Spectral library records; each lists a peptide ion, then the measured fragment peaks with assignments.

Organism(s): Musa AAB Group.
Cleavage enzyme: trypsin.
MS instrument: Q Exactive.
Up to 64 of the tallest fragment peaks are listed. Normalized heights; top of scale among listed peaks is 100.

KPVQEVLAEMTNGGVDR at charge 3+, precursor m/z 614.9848
{129.102, 82}
{130.086, 11}
{136.077, 86}
{143.117, 11}
{147.112, 18}
{157.133, 11}
{159.084, 23}
{169.110, 18}
{173.115, 19}
{175.119, 77} "y_1"
{177.102, 63}
{183.112, 11}
{185.151, 25}
{186.123, 12}
{187.144, 11}
{199.180, 36}
{201.100, 25}
{205.098, 14}
{207.112, 15}
{214.135, 18}
{216.096, 11} "int TN"
{217.133, 16}
{221.128, 15}
{227.175, 14}
{233.128, 11}
{235.143, 14}
{325.187, 11} "int PVQ"
{389.214, 13} "y_3"
{446.236, 33} "y_4"
{454.234, 14}
{503.255, 74} "y_5"
{545.341, 15}
{582.326, 18} "b_5"
{589.311, 15}
{600.276, 13} "y_6-NH3"
{617.298, 80} "y_6"
{618.293, 20}
{627.381, 11}
{629.295, 10}
{681.395, 47} "b_6"
{691.132, 10}
{701.326, 14} "y_7-NH3"
{705.340, 14}
{715.452, 16}
{718.348, 100} "y_7"
{741.425, 15}
{753.378, 12}
{777.444, 32} "b_7-NH3"
{787.415, 15}
{794.482, 44} "b_7"
{798.417, 13}
{830.458, 11}
{846.430, 19}
{849.391, 47} "y_8"
{865.513, 54} "b_8"
{943.438, 13}
{966.460, 12}
{989.507, 17}
{994.546, 72} "b_9"
{1015.556, 13}
{1071.672, 11}
{1126.584, 15}
{1309.627, 10}
{1842.555, 11}
Chance of being right: 99%

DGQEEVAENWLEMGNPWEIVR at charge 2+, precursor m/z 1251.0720
{175.118, 28} "y_1"
{177.054, 4}
{259.091, 4} "int EE"
{274.187, 21} "y_2"
{283.102, 4} "b_3-H2O"
{298.125, 6}
{301.114, 15} "b_3"
{358.160, 6} "int EEV"
{369.215, 7}
{387.253, 28}
{395.124, 4}
{430.158, 18} "b_4"
{431.264, 5}
{444.169, 4} "int GQEE"
{474.252, 6}
{516.312, 20} "y_4"
{541.188, 11} "b_5-H2O"
{542.174, 6} "b_5-NH3"
{543.243, 4}
{559.198, 33} "b_5"
{587.327, 4}
{613.245, 5}
{640.258, 4} "b_6-H2O"
{641.244, 6} "b_6-NH3"
{658.268, 34} "b_6"
{668.344, 17}
{711.296, 7} "b_7-H2O"
{729.305, 24} "b_7"
{781.429, 4} "y_6-H2O"
{799.444, 100} "y_6"
{801.443, 6}
{840.343, 7} "b_8-H2O"
{841.335, 4} "b_8-NH3"
{842.409, 4}
{858.352, 18} "b_8"
{913.491, 17} "y_7"
{970.509, 60} "y_8"
{1101.545, 46} "y_9"
{1122.602, 5}
{1139.560, 6}
{1141.460, 5} "b_10-NH3"
{1158.458, 24} "b_10"
{1230.591, 58} "y_10"
{1254.512, 6} "b_11-NH3"
{1255.563, 5}
{1271.555, 5} "b_11"
{1320.665, 4}
{1343.680, 50} "y_11"
{1529.761, 26} "y_12"
{1531.789, 64}
{1643.804, 40} "y_13"
{1645.786, 24}
{1689.244, 4}
{1756.851, 5}
{1768.415, 5}
{1772.841, 26} "y_14"
{1774.824, 15}
{1843.885, 49} "y_15"
{1846.911, 11}
{1942.937, 11} "y_16"
{1943.909, 6}
{1944.948, 5}
{2006.573, 5}
{2072.031, 6}
Chance of being right: 99%

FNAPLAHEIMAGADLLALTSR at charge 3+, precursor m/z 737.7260
{159.090, 56}
{175.119, 8} "y_1"
{183.118, 17}
{185.108, 9}
{200.155, 10}
{201.123, 8}
{207.112, 15}
{211.107, 18}
{217.096, 7}
{226.118, 6}
{227.101, 7}
{228.134, 67}
{234.123, 6} "a_2"
{235.107, 8}
{244.106, 9} "b_2-H2O"
{245.108, 12}
{261.134, 24}
{262.125, 74}
{288.134, 26}
{299.173, 6}
{306.158, 7}
{315.133, 7}
{333.156, 16} "b_3"
{341.191, 22}
{360.222, 13}
{363.198, 22} "y_3"
{454.231, 16}
{476.283, 44} "y_4"
{483.264, 8}
{547.318, 100} "y_5"
{548.330, 27}
{646.333, 7}
{660.404, 79} "y_6"
{712.371, 8}
{720.350, 6}
{720.879, 37}
{731.400, 7}
{773.487, 26} "y_7"
{776.901, 8}
{777.398, 15}
{792.405, 6}
{824.443, 7}
{851.420, 16}
{876.430, 6}
{880.447, 18}
{881.466, 16}
{888.520, 30} "y_8"
{889.511, 16}
{940.014, 7} "y_18(2+)"
{940.507, 14}
{943.962, 15}
{976.507, 14}
{993.510, 20} "b_9"
{995.492, 9}
{1016.571, 41} "y_10"
{1046.002, 7}
{1046.525, 8}
{1087.602, 27} "y_11"
{1124.548, 8} "b_10"
{1218.647, 7} "y_12"
{1219.657, 15}
{1331.721, 6} "y_13"
{1439.686, 7}
{1440.710, 22}
Chance of being right: 99%